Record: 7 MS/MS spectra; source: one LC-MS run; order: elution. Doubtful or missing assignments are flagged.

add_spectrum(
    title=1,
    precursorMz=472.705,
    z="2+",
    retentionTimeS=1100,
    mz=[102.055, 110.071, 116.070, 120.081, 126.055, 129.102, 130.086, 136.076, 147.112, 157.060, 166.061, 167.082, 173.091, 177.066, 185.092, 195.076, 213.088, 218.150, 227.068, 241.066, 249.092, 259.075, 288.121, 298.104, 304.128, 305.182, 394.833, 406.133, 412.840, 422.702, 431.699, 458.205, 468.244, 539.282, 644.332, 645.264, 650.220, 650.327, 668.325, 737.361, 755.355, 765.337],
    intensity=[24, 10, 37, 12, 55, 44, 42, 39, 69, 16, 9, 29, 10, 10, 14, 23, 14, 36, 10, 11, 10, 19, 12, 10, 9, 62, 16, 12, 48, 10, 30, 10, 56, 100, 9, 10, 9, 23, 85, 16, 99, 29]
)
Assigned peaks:
539.282 → y_5
755.355 → y_7
668.325 → y_6
147.112 → y_1
305.182 → y_3
468.244 → y_4
129.102 → y_1-H2O
130.086 → y_1-NH3
136.076 → imm Y
218.150 → y_2
102.055 → imm E
259.075 → b_2-H2O
213.088 → b_2-CH4SO
288.121 → int. SEA
249.092 → a_2
Ranked matches: {"[+42.0106]-M[+15.9949]SEAYSAK": 0.99}
Theoretical neutral mass: 943.3957 Da
Intensity explained: 59%
Residues whose order the peaks leave open: none

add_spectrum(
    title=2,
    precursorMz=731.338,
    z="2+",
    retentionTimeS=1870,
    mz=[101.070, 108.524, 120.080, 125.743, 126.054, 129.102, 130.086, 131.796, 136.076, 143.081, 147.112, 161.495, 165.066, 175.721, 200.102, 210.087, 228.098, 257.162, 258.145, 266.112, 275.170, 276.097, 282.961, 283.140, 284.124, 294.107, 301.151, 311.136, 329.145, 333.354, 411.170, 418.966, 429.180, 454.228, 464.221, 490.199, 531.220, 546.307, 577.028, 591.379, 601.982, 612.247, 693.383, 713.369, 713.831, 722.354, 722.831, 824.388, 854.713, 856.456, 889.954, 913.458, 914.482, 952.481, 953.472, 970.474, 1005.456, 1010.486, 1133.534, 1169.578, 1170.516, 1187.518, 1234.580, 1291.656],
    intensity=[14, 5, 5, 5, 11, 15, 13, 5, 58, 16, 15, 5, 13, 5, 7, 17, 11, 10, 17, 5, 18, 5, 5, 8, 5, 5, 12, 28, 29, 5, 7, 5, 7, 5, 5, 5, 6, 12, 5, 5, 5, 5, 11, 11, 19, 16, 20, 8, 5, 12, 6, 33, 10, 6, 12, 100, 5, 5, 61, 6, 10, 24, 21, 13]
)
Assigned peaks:
970.474 → y_8
1133.534 → y_9
136.076 → imm Y
913.458 → y_7
329.145 → b_3
311.136 → b_3-H2O
1187.518 → b_10
1234.580 → y_10
722.831 → p-NH3^2
275.170 → y_2
210.087 → b_2-H2O
258.145 → y_2-NH3
143.081 → a_1
129.102 → y_1-H2O
147.112 → y_1
101.070 → imm Q
130.086 → y_1-NH3
301.151 → a_3
228.098 → b_2
257.162 → y_2-H2O
200.102 → a_2
531.220 → b_5-H2O
120.080 → imm F
Ranked matches: {"[+42.0106]-QGTYGGYFRDQK": 0.99}
Theoretical neutral mass: 1460.6684 Da
Intensity explained: 64%
Residues whose order the peaks leave open: Q1-G2, G6-D10

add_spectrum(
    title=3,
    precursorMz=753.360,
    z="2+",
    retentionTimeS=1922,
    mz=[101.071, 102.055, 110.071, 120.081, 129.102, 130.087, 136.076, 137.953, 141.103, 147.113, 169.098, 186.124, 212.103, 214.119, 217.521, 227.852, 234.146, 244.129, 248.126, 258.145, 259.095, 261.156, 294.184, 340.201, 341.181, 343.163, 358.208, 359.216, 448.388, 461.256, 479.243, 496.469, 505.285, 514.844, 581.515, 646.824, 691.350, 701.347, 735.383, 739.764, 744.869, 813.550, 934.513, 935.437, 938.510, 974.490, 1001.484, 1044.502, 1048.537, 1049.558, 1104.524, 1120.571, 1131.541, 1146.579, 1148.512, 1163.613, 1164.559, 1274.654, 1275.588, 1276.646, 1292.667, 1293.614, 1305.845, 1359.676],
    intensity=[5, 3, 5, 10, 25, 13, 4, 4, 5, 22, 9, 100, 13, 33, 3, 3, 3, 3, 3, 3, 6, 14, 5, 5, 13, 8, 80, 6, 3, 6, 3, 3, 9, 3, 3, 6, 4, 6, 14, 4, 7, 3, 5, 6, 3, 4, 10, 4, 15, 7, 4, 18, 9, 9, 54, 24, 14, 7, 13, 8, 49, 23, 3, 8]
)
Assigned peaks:
186.124 → a_2
358.208 → y_3
1148.512 → b_9
214.119 → b_2
129.102 → y_1-H2O
147.113 → y_1
1048.537 → y_8
261.156 → y_2
212.103 → int. PN
341.181 → y_3-NH3
1275.588 → y_10-NH3
130.087 → y_1-NH3
120.081 → imm F
343.163 → b_3
340.201 → y_3-H2O
244.129 → y_2-NH3
102.055 → imm E
Ranked matches: {"NVEDNC[+57.0215]RLFPNK": 0.99}
Theoretical neutral mass: 1504.7093 Da
Intensity explained: 54%
Residues whose order the peaks leave open: N1-V2, N5-F9

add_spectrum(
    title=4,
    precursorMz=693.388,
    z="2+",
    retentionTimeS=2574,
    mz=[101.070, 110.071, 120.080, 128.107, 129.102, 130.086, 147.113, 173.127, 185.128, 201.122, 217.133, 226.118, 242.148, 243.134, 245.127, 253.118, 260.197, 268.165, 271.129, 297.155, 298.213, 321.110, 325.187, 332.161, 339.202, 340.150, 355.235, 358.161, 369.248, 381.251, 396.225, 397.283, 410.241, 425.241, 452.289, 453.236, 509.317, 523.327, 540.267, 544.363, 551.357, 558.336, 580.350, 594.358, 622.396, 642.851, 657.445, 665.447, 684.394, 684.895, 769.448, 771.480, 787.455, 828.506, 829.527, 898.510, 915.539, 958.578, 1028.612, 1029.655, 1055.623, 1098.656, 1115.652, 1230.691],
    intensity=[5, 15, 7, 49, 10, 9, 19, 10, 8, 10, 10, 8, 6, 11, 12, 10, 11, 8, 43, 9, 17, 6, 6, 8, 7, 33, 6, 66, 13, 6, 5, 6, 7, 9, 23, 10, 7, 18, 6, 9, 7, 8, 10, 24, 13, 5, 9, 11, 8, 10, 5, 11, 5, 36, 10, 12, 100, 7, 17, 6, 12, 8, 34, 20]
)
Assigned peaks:
915.539 → y_8
358.161 → b_3
128.107 → a_1
271.129 → b_2
828.506 → y_7
1115.652 → y_10
340.150 → b_3-H2O
1230.691 → y_11
147.113 → y_1
1028.612 → y_9
898.510 → y_8-NH3
243.134 → a_2
771.480 → y_6
260.197 → y_2
129.102 → y_1-H2O
201.122 → int. SI
253.118 → b_2-H2O
453.236 → b_4-H2O
173.127 → int. SI-CO
657.445 → y_5
544.363 → y_4
130.086 → y_1-NH3
558.336 → y_10^2
540.267 → b_5-H2O
242.148 → int. LQ
101.070 → imm Q
Ranked matches: {"[+42.0106]-LDSISGNLQRIK": 0.99}
Theoretical neutral mass: 1384.7674 Da
Intensity explained: 61%
Residues whose order the peaks leave open: Q9-R10

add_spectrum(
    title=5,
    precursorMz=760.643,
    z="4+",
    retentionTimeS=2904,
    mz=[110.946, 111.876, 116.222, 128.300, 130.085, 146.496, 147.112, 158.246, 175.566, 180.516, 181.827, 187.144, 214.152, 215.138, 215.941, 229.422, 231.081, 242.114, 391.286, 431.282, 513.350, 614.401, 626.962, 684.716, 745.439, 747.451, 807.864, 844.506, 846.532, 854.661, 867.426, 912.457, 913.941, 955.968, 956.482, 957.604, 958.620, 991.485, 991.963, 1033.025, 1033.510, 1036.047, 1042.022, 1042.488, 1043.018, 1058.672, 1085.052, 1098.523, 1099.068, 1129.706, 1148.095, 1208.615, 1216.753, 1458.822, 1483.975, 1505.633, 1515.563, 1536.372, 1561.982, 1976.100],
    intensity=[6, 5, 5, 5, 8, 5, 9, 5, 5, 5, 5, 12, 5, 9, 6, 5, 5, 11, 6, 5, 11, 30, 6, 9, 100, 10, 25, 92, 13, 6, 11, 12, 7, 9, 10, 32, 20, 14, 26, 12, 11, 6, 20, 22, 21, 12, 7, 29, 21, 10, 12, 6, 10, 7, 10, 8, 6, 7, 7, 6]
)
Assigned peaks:
745.439 → y_6
844.506 → y_7
957.604 → y_8
614.401 → y_5
1098.523 → b_20^2
513.350 → y_4
147.112 → y_1
130.085 → y_1-NH3
Ranked matches: {"SGNEGREFYMRQTGPISATLVMTRPIK": 0.60, "other": 0.40}

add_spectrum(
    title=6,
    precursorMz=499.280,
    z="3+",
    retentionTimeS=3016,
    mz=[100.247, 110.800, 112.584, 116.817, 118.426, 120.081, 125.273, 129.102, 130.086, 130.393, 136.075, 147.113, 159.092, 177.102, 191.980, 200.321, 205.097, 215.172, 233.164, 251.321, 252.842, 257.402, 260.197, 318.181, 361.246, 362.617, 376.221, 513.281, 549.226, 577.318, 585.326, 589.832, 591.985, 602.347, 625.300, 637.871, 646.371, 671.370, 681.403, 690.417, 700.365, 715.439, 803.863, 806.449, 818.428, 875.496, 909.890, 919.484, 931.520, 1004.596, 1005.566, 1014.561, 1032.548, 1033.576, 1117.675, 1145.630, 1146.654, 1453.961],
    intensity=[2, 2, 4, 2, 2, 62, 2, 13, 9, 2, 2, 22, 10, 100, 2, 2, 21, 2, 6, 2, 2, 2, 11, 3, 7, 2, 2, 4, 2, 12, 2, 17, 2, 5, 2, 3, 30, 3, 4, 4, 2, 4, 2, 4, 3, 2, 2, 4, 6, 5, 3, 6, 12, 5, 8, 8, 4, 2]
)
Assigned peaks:
177.102 → a_2
120.081 → imm F
646.371 → y_11^2
147.113 → y_1
205.097 → b_2
589.832 → y_10^2
129.102 → y_1-H2O
577.318 → y_5
260.197 → y_2
130.086 → y_1-NH3
361.246 → y_3
1014.561 → y_9-NH3
318.181 → b_3
Ranked matches: {"GFLFRGQISETLK": 0.99}
Theoretical neutral mass: 1494.8195 Da
Intensity explained: 67%
Residues whose order the peaks leave open: G1-F2, F4-I8, S9-E10

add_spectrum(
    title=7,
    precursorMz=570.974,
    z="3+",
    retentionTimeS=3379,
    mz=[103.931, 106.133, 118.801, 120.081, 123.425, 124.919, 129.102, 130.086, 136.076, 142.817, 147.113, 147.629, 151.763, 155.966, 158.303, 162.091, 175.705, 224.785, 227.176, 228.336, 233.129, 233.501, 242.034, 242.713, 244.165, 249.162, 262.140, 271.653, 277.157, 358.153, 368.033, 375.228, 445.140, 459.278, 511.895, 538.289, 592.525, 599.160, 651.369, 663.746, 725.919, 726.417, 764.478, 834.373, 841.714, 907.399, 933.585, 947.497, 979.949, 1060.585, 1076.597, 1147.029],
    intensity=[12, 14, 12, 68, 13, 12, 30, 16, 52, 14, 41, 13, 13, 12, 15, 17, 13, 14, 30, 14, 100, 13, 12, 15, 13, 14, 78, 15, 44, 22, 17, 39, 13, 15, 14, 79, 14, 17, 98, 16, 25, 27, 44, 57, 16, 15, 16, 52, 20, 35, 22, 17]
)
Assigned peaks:
233.129 → a_2
651.369 → y_5
538.289 → y_4
262.140 → y_2
120.081 → imm F
834.373 → b_7
136.076 → imm Y
277.157 → int. IY
147.113 → y_1
375.228 → y_3
227.176 → int. LI
129.102 → y_1-H2O
130.086 → y_1-NH3
249.162 → int. IY-CO
Ranked matches: {"[+42.0106]-AFSDRNTLIIYLDK": 0.90}
Theoretical neutral mass: 1709.8988 Da
Intensity explained: 53%
Residues whose order the peaks leave open: A1-T7

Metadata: The biological source of the sample is Homo sapiens. Digestion was done with trypsin. The spectra were recorded with HCD fragmentation.